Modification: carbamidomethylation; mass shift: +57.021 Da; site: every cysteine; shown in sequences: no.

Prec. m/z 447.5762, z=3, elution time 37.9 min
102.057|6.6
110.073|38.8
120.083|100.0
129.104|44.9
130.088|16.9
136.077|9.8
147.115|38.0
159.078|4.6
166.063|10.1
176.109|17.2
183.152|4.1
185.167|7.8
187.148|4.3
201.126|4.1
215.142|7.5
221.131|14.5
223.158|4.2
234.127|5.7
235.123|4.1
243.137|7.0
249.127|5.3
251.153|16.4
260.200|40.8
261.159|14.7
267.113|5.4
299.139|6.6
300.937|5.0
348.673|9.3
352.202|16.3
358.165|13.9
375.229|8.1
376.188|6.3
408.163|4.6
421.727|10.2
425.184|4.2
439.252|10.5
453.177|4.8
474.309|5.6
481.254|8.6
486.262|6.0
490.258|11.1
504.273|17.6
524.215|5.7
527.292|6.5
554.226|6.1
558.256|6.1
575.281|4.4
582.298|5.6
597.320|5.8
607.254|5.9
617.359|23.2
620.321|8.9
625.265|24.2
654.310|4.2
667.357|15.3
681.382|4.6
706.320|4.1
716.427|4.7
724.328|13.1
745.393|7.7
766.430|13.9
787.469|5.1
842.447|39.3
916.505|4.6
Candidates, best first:
  FTIHPGIQADGGK (confidence 0.99)
Molecular formula: C60H93N17O18
Monoisotopic mass: 1339.6884 Da
Precursor error: +13.6 ppm
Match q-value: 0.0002
Order not fixed by the main ion series: G6-I7, Q8-A9
Peak assignments:
m/z 120.083: imm(F)
m/z 129.104: y1-H2O
m/z 842.447: y9
m/z 110.073: imm(H)
m/z 147.115: y1
m/z 130.088: y1-NH3
m/z 251.153: internal-IH
m/z 352.202: internal-TIH
m/z 261.159: y3
m/z 221.131: a2
m/z 766.430: b7
m/z 490.258: y10++
m/z 421.727: y9++
m/z 745.393: y8
m/z 215.142: internal-TI
m/z 376.188: y4
m/z 558.256: y6-NH3
m/z 597.320: y12++
m/z 582.298: internal-PGIQAD
m/z 249.127: b2
m/z 575.281: y6
m/z 187.148: internal-TI-CO
m/z 223.158: internal-IH-CO
m/z 235.123: internal-HP
Probable co-eluting peptide: TGEHEAVLEDLK (3+, m/z 447.57): b2 159.078, y2 260.200, y3 375.229, b4 425.184, y4 504.273, b5 554.226, y5 617.359, b6 625.265, y6 716.427, y7 787.469, y8 916.505

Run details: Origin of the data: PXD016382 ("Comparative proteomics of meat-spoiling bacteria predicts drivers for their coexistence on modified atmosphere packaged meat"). Recorded for this sample: material: bacterial cells; medium: meat simulation medium; time: exponential growth phase. The sample was digested using trypsin. For these measurements the instrument was Q Exactive HF-X and fragmentation was done by HCD.